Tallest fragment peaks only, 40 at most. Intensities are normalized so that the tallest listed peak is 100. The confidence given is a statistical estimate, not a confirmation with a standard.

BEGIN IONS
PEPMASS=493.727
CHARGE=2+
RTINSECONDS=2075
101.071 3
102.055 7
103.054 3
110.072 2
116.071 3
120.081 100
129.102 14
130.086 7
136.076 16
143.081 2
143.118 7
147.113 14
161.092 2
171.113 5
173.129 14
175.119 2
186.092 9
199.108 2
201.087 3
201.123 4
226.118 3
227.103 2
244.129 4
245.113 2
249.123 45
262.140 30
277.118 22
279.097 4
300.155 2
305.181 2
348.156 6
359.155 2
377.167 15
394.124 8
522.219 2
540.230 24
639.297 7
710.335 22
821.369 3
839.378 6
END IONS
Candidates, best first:
#1 FEAVYDDK [almost certain]
Modified residues: none
Backbone bonds with an ion: 7 of 7
Organism: Drosophila melanogaster
Neutral mass: 985.439 Da
Assigned peaks:
102.06: imm E
120.08: imm F
129.10: y1-H2O
130.09: y1-NH3
136.08: imm Y
143.12: int. AV-CO
147.11: y1
171.11: int. AV
201.09: int. EA
244.13: y2-H2O
245.11: y2-NH3
249.12: a2
262.14: y2
277.12: b2
279.10: int. YD
300.16: int. EAV
348.16: b3
359.16: y3-H2O
377.17: y3
394.12: int. YDD
522.22: y4-H2O
540.23: y4
639.30: y5
710.34: y6
821.37: y7-H2O
839.38: y7

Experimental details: Organism: Drosophila melanogaster. Proteins were digested with trypsin. Mass spectrometer: Q Exactive. Fragmentation method: HCD.